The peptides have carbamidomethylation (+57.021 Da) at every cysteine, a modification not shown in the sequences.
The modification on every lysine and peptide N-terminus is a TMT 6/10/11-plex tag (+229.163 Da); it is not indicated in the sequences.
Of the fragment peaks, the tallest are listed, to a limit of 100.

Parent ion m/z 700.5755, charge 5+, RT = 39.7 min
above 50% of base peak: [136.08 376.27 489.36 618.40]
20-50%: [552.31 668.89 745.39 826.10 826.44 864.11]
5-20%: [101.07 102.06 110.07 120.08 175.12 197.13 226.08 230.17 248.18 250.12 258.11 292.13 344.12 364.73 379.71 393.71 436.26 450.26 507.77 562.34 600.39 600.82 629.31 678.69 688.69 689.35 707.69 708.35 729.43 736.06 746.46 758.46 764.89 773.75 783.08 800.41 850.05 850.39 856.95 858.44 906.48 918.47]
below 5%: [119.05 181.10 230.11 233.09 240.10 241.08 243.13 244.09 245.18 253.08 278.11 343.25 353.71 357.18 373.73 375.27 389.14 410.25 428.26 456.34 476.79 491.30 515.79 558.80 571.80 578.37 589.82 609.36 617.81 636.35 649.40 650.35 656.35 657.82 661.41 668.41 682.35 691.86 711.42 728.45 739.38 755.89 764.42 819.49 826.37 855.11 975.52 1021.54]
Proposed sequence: NAHPHIDQDGTIALVHN(+0.98)GIIENYQELK
Conf.: leaning
Close rivals: NAHPHIDQDGTIALVHNGIIEN(+0.98)YQELK (doubtful)
Positional isomers that this scan does not fully resolve.
Peak assignments, taking the likeliest candidate: imm. Q 101.07 | imm. E 102.06 | imm. H 110.07 | imm. Y 136.08 | int(QE-CO) 230.11 | whole tag 230.17 | int(QE-H2O) 240.10 | int(IE) 243.13 | int(DQ) 244.09 | y2++ 245.18 | int(NY-CO) 250.12 | int(QE) 258.11 | int(NY) 278.11 | int(YQ) 292.13 | int(IDQ) 357.18 | y4-H2O++ 364.73 | y4++ 373.73 | y1+ 376.27 | b5++ 393.71 | b6++ 450.26 | y2+ 489.36 | b7++ 507.77 | b3+ 552.31 | b8++ 571.80 | y3-H2O+ 600.39 | y3+ 618.40 | b9++ 629.31 | b16+++ 650.35 | b10++ 657.82 | b17+++ 688.69 | b18+++ 707.69 | b11++ 708.35 | y4-H2O+ 728.45 | y4-NH3+ 729.43 | b19+++ 745.39 | y4+ 746.46 | b12-H2O++ 755.89 | b12++ 764.89 | b20+++ 783.08 | b13++ 800.41 | b21+++ 826.10 | b14++ 856.95 | b22+++ 864.11 | b15++ 906.48 | b23+++ 918.47

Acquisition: Derived from Oceanidesulfovibrio marinus. Sample details: run type: fraction series; strain: CS1; material: cells. Enzyme: trypsin. Precursors were fragmented using HCD; instrument: Q Exactive Plus.